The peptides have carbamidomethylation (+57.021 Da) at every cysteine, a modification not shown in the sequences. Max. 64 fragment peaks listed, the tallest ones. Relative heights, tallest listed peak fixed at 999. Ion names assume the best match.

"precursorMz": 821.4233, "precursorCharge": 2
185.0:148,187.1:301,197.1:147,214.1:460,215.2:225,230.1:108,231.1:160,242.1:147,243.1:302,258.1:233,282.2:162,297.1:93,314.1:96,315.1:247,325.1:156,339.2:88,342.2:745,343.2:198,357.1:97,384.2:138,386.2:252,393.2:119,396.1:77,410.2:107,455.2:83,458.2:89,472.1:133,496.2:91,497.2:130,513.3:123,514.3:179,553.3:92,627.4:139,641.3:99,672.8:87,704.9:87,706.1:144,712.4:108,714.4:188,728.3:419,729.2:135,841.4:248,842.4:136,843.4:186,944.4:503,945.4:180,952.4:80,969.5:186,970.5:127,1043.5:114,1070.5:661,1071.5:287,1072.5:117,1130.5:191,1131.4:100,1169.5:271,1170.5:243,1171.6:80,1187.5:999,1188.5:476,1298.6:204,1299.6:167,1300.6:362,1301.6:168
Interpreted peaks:
- 1187.5: y11
- 342.2: b3
- 944.4: y8
- 1188.5: y11 13C
- 214.1: b2
- 1300.6: y12
- 386.2: y3
- 315.1: y2
- 1130.5: y10
- 714.4: y6
- 843.4: y7
- 945.4: y8 13C
- 514.3: y4
- 1301.6: y12 13C
- 325.1: b3-NH3
- 197.1: b2-NH3
- 627.4: y5
- 497.2: y4-NH3
- 1043.5: y9
- 1131.4: y10 13C
- 314.1: a3
- 297.1: y2-H2O
- 496.2: y4-H2O
- 455.2: b4
Assignment: VNQIGSVTESLQACK(+8) (95%)
PTMs: a heavy SILAC label on K15
Theoretical neutral mass: 1640.8283 Da
Cleavages seen: 12 of 14
Neutral mass: 1640.832 Da

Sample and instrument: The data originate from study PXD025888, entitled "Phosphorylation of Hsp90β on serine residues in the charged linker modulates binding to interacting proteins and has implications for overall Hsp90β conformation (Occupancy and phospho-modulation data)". organism=Homo sapiens. Spectra from Orbitrap Fusion. Fragments were measured at unit resolution, so match them within 0.5 m/z.